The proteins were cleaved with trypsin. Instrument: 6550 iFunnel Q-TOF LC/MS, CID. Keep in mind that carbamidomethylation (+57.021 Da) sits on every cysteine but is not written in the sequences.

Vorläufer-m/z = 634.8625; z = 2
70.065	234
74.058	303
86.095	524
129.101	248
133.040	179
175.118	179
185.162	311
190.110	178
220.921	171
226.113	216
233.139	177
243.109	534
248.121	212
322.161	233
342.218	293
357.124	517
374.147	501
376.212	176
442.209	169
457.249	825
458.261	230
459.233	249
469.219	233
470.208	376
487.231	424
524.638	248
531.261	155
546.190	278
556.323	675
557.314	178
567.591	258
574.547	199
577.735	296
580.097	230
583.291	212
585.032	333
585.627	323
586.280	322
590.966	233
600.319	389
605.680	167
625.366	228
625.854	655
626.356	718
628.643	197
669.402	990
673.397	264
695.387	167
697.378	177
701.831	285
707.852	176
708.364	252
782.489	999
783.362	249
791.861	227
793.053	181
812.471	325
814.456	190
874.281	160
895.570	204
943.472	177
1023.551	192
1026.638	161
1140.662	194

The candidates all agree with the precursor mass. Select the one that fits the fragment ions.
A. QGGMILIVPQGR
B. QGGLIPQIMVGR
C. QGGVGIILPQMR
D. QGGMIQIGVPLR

Candidate A.

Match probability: 99%
Peak identities: y7 = 782.489, y6 = 669.402, y4 = 457.249, precursor-NH3 2+ = 626.356, y5 = 556.323, precursor-H2O 2+ = 625.854, b3 = 243.109, immonium L/I = 86.095, b4-NH3 = 357.124, b4 = 374.147, b5 = 487.231, b6 = 600.319, b5-NH3 = 470.208, b8 = 812.471, immonium P = 70.065, b5-H2O = 469.219, b6-NH3 = 583.291, y8 = 895.570, y11 = 1140.662, y1 = 175.118, b7-H2O = 695.387